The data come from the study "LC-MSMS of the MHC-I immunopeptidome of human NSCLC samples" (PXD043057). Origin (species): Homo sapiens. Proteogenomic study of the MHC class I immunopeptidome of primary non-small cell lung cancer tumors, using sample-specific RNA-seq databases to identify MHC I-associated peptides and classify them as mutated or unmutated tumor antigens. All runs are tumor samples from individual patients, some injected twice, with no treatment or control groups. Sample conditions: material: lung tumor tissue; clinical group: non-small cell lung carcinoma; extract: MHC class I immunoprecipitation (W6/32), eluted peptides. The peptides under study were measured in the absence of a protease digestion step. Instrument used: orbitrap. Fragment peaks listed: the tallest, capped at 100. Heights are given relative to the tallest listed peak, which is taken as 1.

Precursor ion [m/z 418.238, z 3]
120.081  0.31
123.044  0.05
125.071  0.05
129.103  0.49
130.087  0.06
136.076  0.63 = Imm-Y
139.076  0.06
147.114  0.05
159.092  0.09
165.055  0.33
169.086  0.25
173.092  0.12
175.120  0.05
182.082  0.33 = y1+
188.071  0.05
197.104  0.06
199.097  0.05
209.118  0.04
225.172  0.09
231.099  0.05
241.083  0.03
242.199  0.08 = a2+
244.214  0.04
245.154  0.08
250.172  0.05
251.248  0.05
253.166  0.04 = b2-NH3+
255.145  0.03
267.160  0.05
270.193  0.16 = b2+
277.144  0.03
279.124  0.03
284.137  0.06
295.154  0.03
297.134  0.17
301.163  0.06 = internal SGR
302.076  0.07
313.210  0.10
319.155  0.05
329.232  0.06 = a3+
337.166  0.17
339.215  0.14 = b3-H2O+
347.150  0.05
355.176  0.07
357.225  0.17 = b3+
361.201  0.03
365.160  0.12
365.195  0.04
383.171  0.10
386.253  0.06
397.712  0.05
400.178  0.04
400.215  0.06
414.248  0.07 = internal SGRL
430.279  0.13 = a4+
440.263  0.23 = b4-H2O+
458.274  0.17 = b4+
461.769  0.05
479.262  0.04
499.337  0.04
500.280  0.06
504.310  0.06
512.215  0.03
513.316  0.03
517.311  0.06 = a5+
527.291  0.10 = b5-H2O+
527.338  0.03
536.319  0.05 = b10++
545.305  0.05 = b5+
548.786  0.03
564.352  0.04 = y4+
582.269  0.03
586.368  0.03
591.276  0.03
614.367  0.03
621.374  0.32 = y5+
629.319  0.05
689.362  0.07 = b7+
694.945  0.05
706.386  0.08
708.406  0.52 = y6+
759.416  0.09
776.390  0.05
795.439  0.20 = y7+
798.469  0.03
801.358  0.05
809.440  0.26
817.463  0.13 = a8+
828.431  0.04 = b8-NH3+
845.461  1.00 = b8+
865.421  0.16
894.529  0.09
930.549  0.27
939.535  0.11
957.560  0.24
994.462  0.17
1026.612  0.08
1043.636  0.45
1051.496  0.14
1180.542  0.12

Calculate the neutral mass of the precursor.
Multiplying (m/z − 1.00728) by 3 gives a neutral mass of 1251.692 Da.

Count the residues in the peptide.
11 residues in total.

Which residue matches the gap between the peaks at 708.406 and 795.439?
The difference is 87.033, which corresponds to serine (S), residue mass 87.032.

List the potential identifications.
RLSTSSGRLLY 99%

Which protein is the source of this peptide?
Insulin receptor substrate 1 (IRS1, P35568), residues 790 to 800.

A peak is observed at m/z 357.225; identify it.
Ion b3+ is the peak at m/z 357.225: the first 3 residues (RLS), charge 1+.

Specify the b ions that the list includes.
b2, b3, b4, b5, b7, b8 and b10.

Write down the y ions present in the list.
y1, y4, y5, y6 and y7.